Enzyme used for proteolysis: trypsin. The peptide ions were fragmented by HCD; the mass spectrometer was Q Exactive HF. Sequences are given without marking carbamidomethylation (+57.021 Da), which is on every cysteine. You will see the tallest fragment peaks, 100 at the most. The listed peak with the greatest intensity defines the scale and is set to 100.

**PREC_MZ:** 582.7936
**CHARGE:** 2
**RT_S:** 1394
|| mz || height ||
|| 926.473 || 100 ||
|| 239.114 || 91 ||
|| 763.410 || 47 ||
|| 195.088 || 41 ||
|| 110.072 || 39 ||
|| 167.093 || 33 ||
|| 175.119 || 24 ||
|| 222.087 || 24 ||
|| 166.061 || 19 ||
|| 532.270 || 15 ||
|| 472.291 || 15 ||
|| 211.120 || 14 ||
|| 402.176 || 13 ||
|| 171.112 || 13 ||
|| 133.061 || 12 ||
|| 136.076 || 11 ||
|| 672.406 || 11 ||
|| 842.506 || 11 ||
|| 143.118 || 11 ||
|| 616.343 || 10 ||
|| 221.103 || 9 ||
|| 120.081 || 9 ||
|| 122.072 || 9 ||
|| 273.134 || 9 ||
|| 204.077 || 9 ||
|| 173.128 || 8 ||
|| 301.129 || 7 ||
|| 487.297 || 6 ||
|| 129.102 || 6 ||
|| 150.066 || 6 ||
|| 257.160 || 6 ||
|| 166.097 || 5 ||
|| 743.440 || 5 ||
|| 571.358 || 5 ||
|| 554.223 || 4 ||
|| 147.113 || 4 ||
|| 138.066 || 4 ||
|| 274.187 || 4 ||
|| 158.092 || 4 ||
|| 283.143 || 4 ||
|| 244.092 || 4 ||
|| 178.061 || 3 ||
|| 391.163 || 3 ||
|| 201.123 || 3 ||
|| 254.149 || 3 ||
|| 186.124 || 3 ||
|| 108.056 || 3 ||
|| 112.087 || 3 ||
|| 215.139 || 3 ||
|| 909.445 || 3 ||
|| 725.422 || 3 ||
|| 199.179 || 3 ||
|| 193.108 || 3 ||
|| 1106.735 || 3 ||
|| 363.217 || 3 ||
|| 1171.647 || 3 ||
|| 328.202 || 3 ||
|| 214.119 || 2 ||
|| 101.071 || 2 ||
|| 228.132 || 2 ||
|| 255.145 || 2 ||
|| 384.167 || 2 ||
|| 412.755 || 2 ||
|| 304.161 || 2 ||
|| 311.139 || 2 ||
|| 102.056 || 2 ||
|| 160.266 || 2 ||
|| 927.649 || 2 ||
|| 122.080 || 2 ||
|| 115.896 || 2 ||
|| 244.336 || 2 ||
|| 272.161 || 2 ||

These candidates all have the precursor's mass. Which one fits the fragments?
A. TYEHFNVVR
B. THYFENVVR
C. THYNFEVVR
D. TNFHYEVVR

B. Count the b and y ions that match: 4 for A, 9 for B, 7 for C and 3 for D.

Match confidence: 99%
Fragment annotation: 926.473 is y7 | 239.114 is b2 | 763.410 is y6 | 110.072 is imm H | 175.119 is y1 | 532.270 is y8^2 | 211.120 is a2 | 402.176 is b3 | 136.076 is imm Y | 616.343 is y5 | 221.103 is b2-H2O | 120.081 is imm F | 273.134 is internal HY-CO | 301.129 is internal HY | 487.297 is y4 | 257.160 is y2-NH3 | 554.223 is internal YFEN | 274.187 is y2 | 158.092 is y1-NH3 | 283.143 is internal YF-CO | 244.092 is internal EN | 391.163 is internal FEN | 186.124 is internal NV-CO | 112.087 is imm R-NH3 | 909.445 is y7-NH3 | 214.119 is internal NV | 384.167 is b3-H2O | 311.139 is internal YF | 102.056 is imm E